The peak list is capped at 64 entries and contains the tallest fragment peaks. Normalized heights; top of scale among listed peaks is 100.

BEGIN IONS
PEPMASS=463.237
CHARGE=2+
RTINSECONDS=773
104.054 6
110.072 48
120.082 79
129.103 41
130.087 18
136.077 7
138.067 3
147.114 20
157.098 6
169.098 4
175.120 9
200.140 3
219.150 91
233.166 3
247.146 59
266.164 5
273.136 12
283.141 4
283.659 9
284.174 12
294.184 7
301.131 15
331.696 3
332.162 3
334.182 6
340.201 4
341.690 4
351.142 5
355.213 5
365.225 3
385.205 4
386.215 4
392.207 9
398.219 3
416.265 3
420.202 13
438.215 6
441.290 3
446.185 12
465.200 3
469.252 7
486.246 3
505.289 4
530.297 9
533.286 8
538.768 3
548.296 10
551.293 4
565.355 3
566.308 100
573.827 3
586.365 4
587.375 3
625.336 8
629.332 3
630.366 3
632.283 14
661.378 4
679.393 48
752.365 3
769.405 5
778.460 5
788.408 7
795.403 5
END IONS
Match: HYYPAFK [98%]
Monoisotopic mass: 924.4494 Da; Explained intensity: 36%; Cleavages seen: 5 of 6; Protein: Hydroxylamine reductase (hcp, A0A8S0W699); Organism: Acididesulfobacillus acetoxydans; Measured neutral mass: 924.459 Da; Specificity: one end was not made by the enzyme
Annotation:
147.114: y1
294.184: y2
365.225: y3
625.336: y5
788.408: y6
301.131: b2
632.283: b5
129.103: y1-H2O
130.087: y1-NH3
446.185: b3-H2O
273.136: a2
332.162: internal YPA
110.072: imm H
120.082: imm F
136.077: imm Y

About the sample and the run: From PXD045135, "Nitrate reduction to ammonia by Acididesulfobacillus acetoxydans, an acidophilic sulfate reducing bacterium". The sample was taken from Acididesulfobacillus acetoxydans. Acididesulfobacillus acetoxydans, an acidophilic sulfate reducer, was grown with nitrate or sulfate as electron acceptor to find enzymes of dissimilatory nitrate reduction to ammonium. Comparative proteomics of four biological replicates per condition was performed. Experimental condition: strain: DSM 29876; material: cells; medium: anoxic basal medium with glycerol and yeast extract; time: mid-exponential phase; treatment: nitrate as electron acceptor (20 mM nitrate). Cleavage enzyme: trypsin. Acquisition details: instrument Orbitrap Exploris 480, fragmentation HCD.